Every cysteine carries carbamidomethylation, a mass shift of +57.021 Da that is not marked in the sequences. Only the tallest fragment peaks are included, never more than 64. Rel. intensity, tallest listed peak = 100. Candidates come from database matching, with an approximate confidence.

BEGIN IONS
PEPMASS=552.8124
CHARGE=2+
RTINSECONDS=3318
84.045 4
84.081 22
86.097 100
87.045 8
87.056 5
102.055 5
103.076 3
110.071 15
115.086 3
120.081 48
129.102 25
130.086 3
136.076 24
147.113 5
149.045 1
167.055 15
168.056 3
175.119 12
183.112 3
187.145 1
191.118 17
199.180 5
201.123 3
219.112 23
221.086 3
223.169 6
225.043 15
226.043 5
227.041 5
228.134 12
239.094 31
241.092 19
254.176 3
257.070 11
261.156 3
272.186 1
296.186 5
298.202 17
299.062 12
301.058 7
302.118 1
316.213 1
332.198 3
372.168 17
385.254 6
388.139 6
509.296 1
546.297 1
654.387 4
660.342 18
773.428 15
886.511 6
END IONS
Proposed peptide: AFLLNTVGNR
Probability correct: 0.99
PTMs: none
Formula: C49H81N15O14
Monoisotopic mass: 1103.6087 Da
Measured neutral mass: 1103.610 Da
Order not shown by the fragments: A1-F2, T6-N9
Marked peaks:
  86.097 Imm-L/I
  87.056 Imm-N
  120.081 Imm-F
  175.119 y1
  183.112 int TV-H2O
  191.118 a2
  201.123 int TV
  219.112 b2
  228.134 int LN
  332.198 b3
  546.297 y5
  660.342 y6
  773.428 y7
  886.511 y8

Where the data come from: Taxon: Arabidopsis thaliana. Experimental condition: strain: Col-0; material: roots; treatment: naphthyl acetic acid; dose: 5 µM; time: 3 days after treatment (17 days growth); medium: 0.3x Murashige and Skoog, 1% sucrose, liquid; extract: anti-GFP co-immunoprecipitation of crosslinked microsomes. Protease: trypsin. Tandem mass spectra were obtained on Q Exactive.